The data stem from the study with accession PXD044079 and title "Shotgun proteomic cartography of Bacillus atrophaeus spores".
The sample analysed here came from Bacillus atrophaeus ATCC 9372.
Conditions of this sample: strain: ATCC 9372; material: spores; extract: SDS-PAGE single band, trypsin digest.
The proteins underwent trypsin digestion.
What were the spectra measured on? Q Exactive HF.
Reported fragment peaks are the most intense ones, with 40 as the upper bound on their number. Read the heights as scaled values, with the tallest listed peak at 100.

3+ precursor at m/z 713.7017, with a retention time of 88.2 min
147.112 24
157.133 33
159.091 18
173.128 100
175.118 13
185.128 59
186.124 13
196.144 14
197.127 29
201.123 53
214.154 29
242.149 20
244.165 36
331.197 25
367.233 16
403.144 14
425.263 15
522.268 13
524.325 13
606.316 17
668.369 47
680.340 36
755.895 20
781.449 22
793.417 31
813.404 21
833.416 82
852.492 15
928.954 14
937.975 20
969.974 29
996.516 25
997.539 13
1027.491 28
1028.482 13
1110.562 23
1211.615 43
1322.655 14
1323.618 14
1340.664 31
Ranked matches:
* LAVDADTIETNGSAIGDHVIK 0.90
PTMs: none
Theoretical neutral mass: 2138.0855 Da
Share of listed intensity explained: 34%
Bonds covered: 8 of 20
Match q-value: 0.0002
Species: Bacillus atrophaeus
Observed mass: 2138.083 Da
Order taken from the database: L1-A2, V3-I8, N11-S13, G16-I20
Ions assigned: y1 = 147.112, a2 = 157.133, b2 = 185.128, int(AIG) = 242.149, int(DADT) = 403.144, y12^2+ = 606.316, y6 = 668.369, y7 = 781.449, y8 = 852.492, y11 = 1110.562, y12 = 1211.615, y13-H2O = 1322.655, y13-NH3 = 1323.618, y13 = 1340.664